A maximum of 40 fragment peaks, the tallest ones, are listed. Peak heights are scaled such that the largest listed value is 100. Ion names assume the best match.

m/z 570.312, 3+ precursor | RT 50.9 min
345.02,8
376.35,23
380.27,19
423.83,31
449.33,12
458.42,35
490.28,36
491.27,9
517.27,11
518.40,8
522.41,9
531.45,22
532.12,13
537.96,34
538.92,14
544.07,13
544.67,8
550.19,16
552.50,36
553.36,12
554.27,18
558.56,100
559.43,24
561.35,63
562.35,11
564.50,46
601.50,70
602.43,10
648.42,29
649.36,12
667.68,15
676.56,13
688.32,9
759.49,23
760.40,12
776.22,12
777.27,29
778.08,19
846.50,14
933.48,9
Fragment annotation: y1 (376.35), y2 (490.28), y3 (561.35), y4 (648.42), b5 (688.32), b6 (759.49), b6²⁺ (380.27), b7 (846.50), b7²⁺ (423.83), b8 (933.48), b9²⁺ (531.45), b12²⁺ (667.68), y9-H2O²⁺ (537.96), b8-H2O²⁺ (458.42), b9-H2O²⁺ (522.41), b11-H2O²⁺ (601.50), parent-H2O³⁺ (564.50), y2 isotope (491.27), y3 isotope (562.35), y4 isotope (649.36), b6 isotope (760.40)
Peptide: (+229.16)-TSAQAASSQSANK(+229.16)
How sure: 0.99
PTMs: a TMT 6/10/11-plex tag on the N-terminus and a TMT 6/10/11-plex tag on K13; Theoretical neutral mass: 1707.9157 Da; Matched intensity: 59%; Bond coverage: 8 of 12; Measured neutral mass: 1707.914 Da; Order not shown by the fragments: T1-A5

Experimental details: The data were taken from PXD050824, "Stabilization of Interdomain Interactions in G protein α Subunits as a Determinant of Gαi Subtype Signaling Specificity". The sample derives from Homo sapiens. Proximity-labeling proteomics compared the interaction partners of the closely related G protein subunits Gαi1 and Gαi2 to explain why Gαi1 engages targets such as PDZ-RhoGEF more strongly. Labeled proteins were digested on bead, multiplexed with TMT 11-plex and fractionated, so each run mixes all conditions. The proteins had been digested by trypsin. MS/MS on Orbitrap Fusion, fragmentation by CID. Fragment tolerance: 0.5 m/z.